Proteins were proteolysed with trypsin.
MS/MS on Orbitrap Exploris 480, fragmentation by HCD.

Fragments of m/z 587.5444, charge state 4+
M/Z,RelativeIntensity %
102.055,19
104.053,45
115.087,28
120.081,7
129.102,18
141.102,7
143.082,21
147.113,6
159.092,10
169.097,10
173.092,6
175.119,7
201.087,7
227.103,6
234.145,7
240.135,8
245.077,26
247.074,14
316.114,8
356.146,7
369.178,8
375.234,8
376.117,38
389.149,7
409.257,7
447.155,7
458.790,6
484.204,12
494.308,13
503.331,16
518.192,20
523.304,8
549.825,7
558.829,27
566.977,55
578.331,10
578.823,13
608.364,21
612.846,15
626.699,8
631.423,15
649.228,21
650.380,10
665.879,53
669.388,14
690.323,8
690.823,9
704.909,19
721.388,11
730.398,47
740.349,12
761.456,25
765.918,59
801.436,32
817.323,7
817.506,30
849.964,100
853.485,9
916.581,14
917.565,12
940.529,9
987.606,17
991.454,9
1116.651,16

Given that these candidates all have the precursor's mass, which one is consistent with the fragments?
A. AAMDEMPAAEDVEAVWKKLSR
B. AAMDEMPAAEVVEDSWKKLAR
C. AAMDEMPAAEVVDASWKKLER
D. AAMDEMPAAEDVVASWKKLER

The answer is A.

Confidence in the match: almost certain, 99%
Explained peaks: 102.055: E immonium, 104.053: M immonium, 115.087: a2, 141.102: internal-PA-CO, 143.082: b2, 159.092: W immonium, 169.097: internal-PA, 173.092: internal-AE-CO, 175.119: y1, 201.087: internal-AE, 240.135: internal-PAA, 245.077: internal-DE, 247.074: internal-MD, 316.114: internal-AED, 369.178: internal-PAAE, 375.234: y3, 376.117: internal-MDE, 389.149: b4, 409.257: y6^2, 447.155: internal-AMDE, 458.790: y7^2, 484.204: internal-PAAED, 494.308: y8^2, 503.331: y4, 518.192: b5, 549.825: y9-H2O^2, 558.829: y9^2, 566.977: y15^3, 608.364: y10^2, 631.423: y5, 649.228: b6, 665.879: y11^2, 721.388: y12-H2O^2, 730.398: y12^2, 765.918: y13^2, 801.436: y14^2, 817.323: b8, 817.506: y6, 849.964: y15^2, 916.581: y7, 987.606: y8, 1116.651: y9